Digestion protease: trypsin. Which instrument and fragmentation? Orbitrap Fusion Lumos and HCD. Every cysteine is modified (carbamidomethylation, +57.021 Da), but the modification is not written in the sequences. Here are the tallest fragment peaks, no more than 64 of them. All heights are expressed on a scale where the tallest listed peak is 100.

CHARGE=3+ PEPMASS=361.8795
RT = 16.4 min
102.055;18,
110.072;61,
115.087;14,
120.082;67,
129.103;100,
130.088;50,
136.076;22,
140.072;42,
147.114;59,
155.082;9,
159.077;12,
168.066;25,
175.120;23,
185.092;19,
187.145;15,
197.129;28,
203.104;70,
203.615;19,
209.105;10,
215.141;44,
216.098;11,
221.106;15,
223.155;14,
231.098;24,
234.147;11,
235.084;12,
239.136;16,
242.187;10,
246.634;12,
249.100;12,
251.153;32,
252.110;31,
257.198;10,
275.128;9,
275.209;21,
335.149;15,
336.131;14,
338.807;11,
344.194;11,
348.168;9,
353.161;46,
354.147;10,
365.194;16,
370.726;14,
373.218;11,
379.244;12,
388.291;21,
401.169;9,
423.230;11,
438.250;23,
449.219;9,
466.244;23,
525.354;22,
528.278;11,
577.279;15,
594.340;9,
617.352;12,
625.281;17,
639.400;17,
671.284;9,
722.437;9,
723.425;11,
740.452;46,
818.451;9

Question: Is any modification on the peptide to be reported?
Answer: No reportable modification.

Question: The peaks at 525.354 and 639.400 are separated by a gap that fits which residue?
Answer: Spacing 114.046 -> asparagine (N), residue mass 114.043.

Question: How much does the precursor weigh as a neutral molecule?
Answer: 1082.617 Da, obtained as 3 × (m/z − 1.00728).

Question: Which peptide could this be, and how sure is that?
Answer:
1. TELTNHLKK (0.99)

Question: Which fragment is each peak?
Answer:
* 147.114 = y1
* 275.209 = y2
* 388.291 = y3
* 525.354 = y4
* 639.400 = y5
* 740.452 = y6
* 370.726 = y6^2
* 231.098 = b2
* 129.103 = y1-H2O
* 130.088 = y1-NH3
* 257.198 = y2-H2O
* 722.437 = y6-H2O
* 723.425 = y6-NH3
* 203.104 = a2
* 335.149 = internal-TNH-H2O
* 353.161 = internal-TNH
* 365.194 = internal-NHL
* 379.244 = internal-HLK
* 466.244 = internal-LTNH
* 102.055 = Imm-E
* 110.072 = Imm-H

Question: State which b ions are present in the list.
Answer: b2.

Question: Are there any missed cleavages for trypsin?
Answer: 1; cleavage was missed after K8.